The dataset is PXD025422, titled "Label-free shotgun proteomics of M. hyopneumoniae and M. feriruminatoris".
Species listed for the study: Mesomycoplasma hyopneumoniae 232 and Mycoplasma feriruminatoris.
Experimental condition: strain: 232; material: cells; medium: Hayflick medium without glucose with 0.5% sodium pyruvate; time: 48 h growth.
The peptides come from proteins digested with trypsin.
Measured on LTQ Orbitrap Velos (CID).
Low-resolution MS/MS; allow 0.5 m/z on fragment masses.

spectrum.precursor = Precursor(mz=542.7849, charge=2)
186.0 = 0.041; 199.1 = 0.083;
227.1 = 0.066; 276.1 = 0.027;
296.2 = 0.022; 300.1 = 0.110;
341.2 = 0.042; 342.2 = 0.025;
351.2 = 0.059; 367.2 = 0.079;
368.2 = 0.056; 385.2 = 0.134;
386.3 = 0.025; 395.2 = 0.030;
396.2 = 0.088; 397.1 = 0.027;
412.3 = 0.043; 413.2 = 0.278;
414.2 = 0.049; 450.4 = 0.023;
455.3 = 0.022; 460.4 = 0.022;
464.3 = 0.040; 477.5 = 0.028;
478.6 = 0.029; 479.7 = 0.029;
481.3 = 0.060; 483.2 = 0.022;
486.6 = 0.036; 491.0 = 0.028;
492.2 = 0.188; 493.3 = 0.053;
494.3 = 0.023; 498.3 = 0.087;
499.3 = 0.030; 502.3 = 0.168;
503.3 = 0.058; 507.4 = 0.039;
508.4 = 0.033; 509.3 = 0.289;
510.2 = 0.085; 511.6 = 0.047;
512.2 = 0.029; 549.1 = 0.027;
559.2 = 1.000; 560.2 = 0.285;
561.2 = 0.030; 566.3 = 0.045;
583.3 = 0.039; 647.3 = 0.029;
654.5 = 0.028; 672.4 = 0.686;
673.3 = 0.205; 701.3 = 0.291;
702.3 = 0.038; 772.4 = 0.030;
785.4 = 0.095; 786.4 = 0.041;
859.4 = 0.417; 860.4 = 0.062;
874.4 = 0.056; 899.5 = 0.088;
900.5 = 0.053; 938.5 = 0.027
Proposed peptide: ANNLIGPEEK (confidence 0.99)
Monoisotopic mass: 1083.5560 Da
Mass error: -0.7 ppm
Explained intensity: 64%
From protein: P146 adhesin like-protein, p97 paralog (p146, Q5ZZM3)
Protein's organism: Mesomycoplasma hyopneumoniae
Residues the ladder does not order: A1-N2, P7-E8
Fragment ions: 186.0 b2, 276.1 y2, 300.1 b3, 385.2 a4, 395.2 b4-18, 396.2 b4-17, 397.1 b4-17 iso1, 413.2 b4, 414.2 b4 iso1, 498.3 a5 or y9-18^2+, 502.3 y4, 503.3 y4 iso1, 509.3 b5-17, 510.2 b5-17 iso1, 559.2 y5, 560.2 y5 iso1, 566.3 b6-17, 583.3 b6, 672.4 y6, 673.3 y6 iso1, 785.4 y7, 786.4 y7 iso1, 899.5 y8, 900.5 y8 iso1, 938.5 b9